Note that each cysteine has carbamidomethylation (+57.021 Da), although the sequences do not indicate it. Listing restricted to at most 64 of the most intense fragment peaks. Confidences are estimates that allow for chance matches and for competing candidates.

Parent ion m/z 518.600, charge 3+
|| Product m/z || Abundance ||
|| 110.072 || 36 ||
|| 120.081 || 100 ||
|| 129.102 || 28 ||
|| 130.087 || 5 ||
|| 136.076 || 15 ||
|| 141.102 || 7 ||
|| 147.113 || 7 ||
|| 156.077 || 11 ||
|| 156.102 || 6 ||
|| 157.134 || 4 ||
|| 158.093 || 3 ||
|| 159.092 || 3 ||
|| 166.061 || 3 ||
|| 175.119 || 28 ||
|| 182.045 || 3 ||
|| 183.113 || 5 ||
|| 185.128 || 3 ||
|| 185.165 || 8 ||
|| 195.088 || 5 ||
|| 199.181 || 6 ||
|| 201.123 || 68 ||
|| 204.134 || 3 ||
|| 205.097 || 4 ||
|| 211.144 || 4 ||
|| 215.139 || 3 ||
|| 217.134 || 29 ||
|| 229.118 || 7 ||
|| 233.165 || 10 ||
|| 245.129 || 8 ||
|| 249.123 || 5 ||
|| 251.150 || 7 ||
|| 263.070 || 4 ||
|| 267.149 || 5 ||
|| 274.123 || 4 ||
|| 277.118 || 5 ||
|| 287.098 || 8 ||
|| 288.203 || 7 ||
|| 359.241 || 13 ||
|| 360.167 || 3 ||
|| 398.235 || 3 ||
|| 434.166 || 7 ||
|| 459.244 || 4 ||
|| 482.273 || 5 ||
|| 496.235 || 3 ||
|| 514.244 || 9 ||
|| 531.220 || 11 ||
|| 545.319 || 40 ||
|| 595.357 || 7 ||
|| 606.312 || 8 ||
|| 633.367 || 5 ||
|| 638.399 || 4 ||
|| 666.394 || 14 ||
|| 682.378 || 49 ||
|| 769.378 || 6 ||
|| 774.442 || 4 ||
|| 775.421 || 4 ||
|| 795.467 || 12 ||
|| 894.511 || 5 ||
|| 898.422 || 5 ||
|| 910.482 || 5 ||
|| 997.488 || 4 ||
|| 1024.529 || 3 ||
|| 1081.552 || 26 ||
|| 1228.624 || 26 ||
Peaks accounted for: 110.072 imm. H; 120.081 imm. F; 157.134 int(AL-CO); 158.093 y1-NH3; 159.092 imm. W; 175.119 y1; 185.128 int(AL); 201.123 a2; 205.097 int(FG); 211.144 int(IP); 217.134 int(PF-CO); 229.118 b2; 245.129 int(PF); 251.150 int(IH); 287.098 int(GND); 288.203 y2; 359.241 y3; 398.235 y6^2; 434.166 int(FGND); 496.235 b9-H2O^2; 531.220 int(PFGND); 545.319 y4; 682.378 y5; 795.467 y6; 910.482 y7; 1024.529 y8; 1081.552 y9; 1228.624 y10
Call: DIPFGNDIHWALR
Chance of being right: 0.99
PTMs: none | Chemical formula: C72H104N20O19 | Theoretical neutral mass: 1552.7787 Da | Intensity explained: 69% | Cleavages seen: 11 of 12 | Observed mass: 1552.778 Da

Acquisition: The study's record names Spodoptera frugiperda and Trichoplusia ni. Protease for the digest: trypsin. Fragment peaks have been charge-reduced to 1+ wherever their charge could be determined.